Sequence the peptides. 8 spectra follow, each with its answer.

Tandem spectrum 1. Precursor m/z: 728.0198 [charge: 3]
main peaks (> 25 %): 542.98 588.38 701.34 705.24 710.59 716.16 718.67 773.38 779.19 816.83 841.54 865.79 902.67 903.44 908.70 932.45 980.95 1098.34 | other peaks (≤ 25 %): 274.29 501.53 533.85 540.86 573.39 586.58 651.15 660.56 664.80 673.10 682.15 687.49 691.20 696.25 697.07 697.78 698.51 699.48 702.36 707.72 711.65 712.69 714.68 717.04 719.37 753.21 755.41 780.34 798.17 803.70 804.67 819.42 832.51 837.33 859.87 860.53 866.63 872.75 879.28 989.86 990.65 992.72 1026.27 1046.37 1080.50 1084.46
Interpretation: TPASFFWSSSPDVGQSPSLGK (secure, 99%)
Backbone bonds with an ion: 10 of 20 | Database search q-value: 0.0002 | Order not fixed by the main ion series: T1-P2, A3-F6, P11-V13, P17-L19, G20-K21
Explained peaks:
588.38  y6
716.16  y7 +Q
773.38  y8 +G
1084.46  y11 +PDV
542.98  y11 2+
586.58  y12 2+ +S
673.10  y14 2+ +SS
992.72  y19 2+
651.15  b6
837.33  b7 +W
1098.34  b10 +SSS
705.24  b13 2+ +PDV
798.17  b15 2+ +GQ
841.54  b16 2+ +S
989.86  b19 2+ +PSL
755.41  y8-H2O
540.86  b10-H2O 2+
832.51  b16-H2O 2+
717.04  y7 isotope

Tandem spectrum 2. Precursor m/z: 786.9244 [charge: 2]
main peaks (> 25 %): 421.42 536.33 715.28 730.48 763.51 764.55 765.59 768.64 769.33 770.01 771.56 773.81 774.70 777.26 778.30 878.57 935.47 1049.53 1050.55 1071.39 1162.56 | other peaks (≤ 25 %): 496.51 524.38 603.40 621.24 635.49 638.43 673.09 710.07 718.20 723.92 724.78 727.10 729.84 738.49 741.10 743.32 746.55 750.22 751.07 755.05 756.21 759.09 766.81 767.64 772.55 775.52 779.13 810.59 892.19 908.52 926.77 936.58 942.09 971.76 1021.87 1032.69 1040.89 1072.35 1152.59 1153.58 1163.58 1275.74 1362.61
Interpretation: LPSLLNGDQVDFVR (secure, 99%)
Backbone bonds with an ion: 11 of 13 | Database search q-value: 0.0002 | Order not fixed by the main ion series: F12-R14
Explained peaks:
421.42  y3 +FVR
536.33  y4 +D
635.49  y5 +V
763.51  y6 +Q
878.57  y7 +D
935.47  y8 +G
1049.53  y9 +N
1162.56  y10 +L
1275.74  y11 +L
1362.61  y12 +S
730.48  y13 2+ +P
524.38  b5
638.43  b6 +N
810.59  b8 +GD
1152.59  b11 +QVD
496.51  a5
778.30  precursor-H2O 2+
936.58  y8 isotope
1050.55  y9 isotope
1153.58  b11 isotope
1163.58  y10 isotope

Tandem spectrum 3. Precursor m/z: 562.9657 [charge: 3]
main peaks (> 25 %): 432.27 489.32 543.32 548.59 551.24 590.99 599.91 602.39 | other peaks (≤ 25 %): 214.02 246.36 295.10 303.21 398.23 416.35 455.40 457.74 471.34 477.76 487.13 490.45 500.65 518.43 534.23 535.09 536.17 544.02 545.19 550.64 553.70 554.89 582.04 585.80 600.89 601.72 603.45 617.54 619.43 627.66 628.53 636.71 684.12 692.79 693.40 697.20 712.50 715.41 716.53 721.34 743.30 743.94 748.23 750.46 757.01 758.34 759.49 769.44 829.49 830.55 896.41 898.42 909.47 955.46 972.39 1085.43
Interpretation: NSTLAPLGSMLIGEGAR (secure, 99%)
Backbone bonds with an ion: 8 of 16 | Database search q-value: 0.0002 | Order not fixed by the main ion series: N1-S2, T3-L4, A5-M10, E14-G15
Explained peaks:
432.27  y4
489.32  y5 +G
602.39  y6 +I
715.41  y7 +L
636.71  y13 2+
743.30  y15 2+ +TL
416.35  b4
599.91  b12 2+
628.53  b13 2+ +G
721.34  b15 2+ +EG
757.01  b16 2+ +A
471.34  y5-H2O
829.49  y8-NH3
398.23  b4-H2O
955.46  b10-NH3
477.76  b10-H2O 2+
590.99  b12-H2O 2+
619.43  b13-H2O 2+
712.50  b15-H2O 2+
303.21  y3 or b3
543.32  b11 2+ or y11-H2O 2+
684.12  b14-H2O 2+ or y14-H2O 2+
692.79  y14 2+ or b14 2+
490.45  y5 isotope
603.45  y6 isotope
830.55  y8-NH3 isotope

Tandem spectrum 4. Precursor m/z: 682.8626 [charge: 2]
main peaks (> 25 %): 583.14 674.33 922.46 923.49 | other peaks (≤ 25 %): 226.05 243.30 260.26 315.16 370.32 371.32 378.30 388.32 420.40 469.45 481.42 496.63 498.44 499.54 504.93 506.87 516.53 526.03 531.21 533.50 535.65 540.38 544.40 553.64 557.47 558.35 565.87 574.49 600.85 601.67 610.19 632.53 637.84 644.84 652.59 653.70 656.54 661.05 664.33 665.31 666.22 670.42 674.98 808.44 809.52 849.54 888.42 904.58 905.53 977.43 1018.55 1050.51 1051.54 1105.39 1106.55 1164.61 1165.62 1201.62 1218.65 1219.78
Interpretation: TVNKNEYQQIK (secure, 99%)
Backbone bonds with an ion: 9 of 10 | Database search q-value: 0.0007 | Order not fixed by the main ion series: E6-Y7
Explained peaks:
260.26  y2 +IK
388.32  y3 +Q
808.44  y6 +EYQ
922.46  y7 +N
1050.51  y8 +K
1164.61  y9 +N
583.14  y9 2+
632.53  y10 2+ +V
315.16  b3 +TVN
849.54  b7
977.43  b8 +Q
1105.39  b9 +Q
1218.65  b10 +I
370.32  y3-H2O
905.53  y7-NH3
540.38  b5-NH3
1201.62  b10-NH3
674.33  precursor-H2O 2+
809.52  y6 isotope
923.49  y7 isotope
1051.54  y8 isotope
1165.62  y9 isotope
1219.78  b10 isotope

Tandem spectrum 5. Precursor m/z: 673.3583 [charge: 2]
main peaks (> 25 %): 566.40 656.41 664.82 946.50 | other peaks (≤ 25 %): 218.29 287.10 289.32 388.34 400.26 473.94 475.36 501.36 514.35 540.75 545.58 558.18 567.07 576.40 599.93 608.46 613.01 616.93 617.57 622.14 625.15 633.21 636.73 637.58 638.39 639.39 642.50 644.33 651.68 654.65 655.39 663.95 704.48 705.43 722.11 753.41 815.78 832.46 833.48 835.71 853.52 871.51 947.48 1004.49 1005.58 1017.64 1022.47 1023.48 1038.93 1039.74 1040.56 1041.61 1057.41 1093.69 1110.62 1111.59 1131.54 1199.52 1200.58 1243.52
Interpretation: LTNANQQTSVAAK (secure, 99%)
Backbone bonds with an ion: 12 of 12 | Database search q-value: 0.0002 | Order not fixed by the main ion series: none
Explained peaks:
218.29  y2 +AK
289.32  y3 +A
388.34  y4 +V
475.36  y5 +S
576.40  y6 +T
704.48  y7 +Q
832.46  y8 +Q
946.50  y9 +N
473.94  y9 2+
1017.64  y10 +A
1131.54  y11 +N
566.40  y11 2+
616.93  y12 2+ +T
400.26  b4
514.35  b5 +N
642.50  b6 +Q
871.51  b8 +QT
1057.41  b10 +SV
1199.52  b12 +AA
753.41  b7-NH3
853.52  b8-H2O
1040.56  b10-NH3
1110.62  b11-H2O
1111.59  b11-NH3
664.82  precursor-H2O 2+
705.43  y7 isotope
833.48  y8 isotope
947.48  y9 isotope
1041.61  b10-NH3 isotope
1200.58  b12 isotope

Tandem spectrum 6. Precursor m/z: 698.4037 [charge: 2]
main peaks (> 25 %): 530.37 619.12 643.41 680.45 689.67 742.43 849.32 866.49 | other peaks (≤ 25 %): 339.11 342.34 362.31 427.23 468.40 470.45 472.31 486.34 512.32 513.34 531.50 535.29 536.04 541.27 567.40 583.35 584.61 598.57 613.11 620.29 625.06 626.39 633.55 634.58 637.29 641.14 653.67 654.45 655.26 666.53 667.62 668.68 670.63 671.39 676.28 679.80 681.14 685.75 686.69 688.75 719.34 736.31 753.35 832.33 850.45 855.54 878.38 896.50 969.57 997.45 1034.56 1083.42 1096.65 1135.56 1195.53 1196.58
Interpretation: AQLNNIVLPATNK (secure, 99%)
Backbone bonds with an ion: 9 of 12 | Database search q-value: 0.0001 | Order not fixed by the main ion series: A1-Q2, P9-A10, N12-K13
Explained peaks:
362.31  y3 +TNK
530.37  y5 +PA
643.41  y6 +L
742.43  y7 +V
855.54  y8 +I
969.57  y9 +N
1083.42  y10 +N
1196.58  y11 +L
427.23  b4
541.27  b5 +N
654.45  b6 +I
753.35  b7 +V
866.49  b8 +L
1034.56  b10 +PA
1135.56  b11 +T
512.32  y5-H2O
637.29  b6-NH3
736.31  b7-NH3
689.67  precursor-H2O 2+
531.50  y5 isotope
655.26  b6 isotope

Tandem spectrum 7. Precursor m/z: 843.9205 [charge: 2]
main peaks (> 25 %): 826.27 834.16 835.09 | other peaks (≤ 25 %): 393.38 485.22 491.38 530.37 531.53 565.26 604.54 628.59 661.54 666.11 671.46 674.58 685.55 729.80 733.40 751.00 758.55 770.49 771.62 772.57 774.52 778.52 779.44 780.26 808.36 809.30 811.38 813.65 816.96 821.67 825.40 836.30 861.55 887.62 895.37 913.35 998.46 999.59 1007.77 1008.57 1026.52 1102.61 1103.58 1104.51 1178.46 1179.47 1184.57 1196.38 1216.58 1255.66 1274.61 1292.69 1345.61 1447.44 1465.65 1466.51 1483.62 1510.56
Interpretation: EGMNAWHSLGLSTVGK (secure, 99%)
Backbone bonds with an ion: 7 of 15 | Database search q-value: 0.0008 | Order not fixed by the main ion series: G2-M3, N4-A5, S8-L9, G10-L11, S12-K16
Explained peaks:
491.38  y5
661.54  y7 +GL
861.55  y9 +SL
998.46  y10 +H
1184.57  y11 +W
685.55  y13 2+ +NA
779.44  y15 2+ +GM
826.27  b7
1026.52  b9 +SL
1196.38  b11 +GL
770.49  y15-H2O 2+
485.22  b5-H2O
808.36  b7-H2O
1008.57  b9-H2O
999.59  y10 isotope

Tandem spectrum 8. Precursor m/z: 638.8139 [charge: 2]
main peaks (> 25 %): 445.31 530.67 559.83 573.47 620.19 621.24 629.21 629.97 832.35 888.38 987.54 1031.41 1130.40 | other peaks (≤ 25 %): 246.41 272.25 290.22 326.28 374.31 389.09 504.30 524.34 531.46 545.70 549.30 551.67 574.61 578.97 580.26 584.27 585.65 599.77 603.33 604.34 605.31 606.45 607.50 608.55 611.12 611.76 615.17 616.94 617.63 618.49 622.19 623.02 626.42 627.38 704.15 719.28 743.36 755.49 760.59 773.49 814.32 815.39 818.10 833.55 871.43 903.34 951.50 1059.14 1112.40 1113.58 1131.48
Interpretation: ASMVDEAQAQVK (secure, 99%)
Backbone bonds with an ion: 10 of 11 | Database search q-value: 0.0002 | Order not fixed by the main ion series: E6-A7
Explained peaks:
246.41  y2 +VK
374.31  y3 +Q
445.31  y4 +A
573.47  y5 +Q
773.49  y7 +EA
888.38  y8 +D
987.54  y9 +V
559.83  y10 2+ +M
603.33  y11 2+ +S
290.22  b3 +ASM
389.09  b4 +V
504.30  b5 +D
704.15  b7 +EA
832.35  b8 +Q
903.34  b9 +A
1031.41  b10 +Q
1130.40  b11 +V
871.43  y8-NH3
272.25  b3-H2O
615.17  b6-H2O
814.32  b8-H2O
1112.40  b11-H2O
1113.58  b11-NH3
629.97  precursor-H2O 2+
574.61  y5 isotope
833.55  b8 isotope
1131.48  b11 isotope

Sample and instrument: The study covers Bathymodiolus thermophilus and Bathymodiolus azoricus. Digested with trypsin. Expect fragment mass errors of up to 0.5 m/z.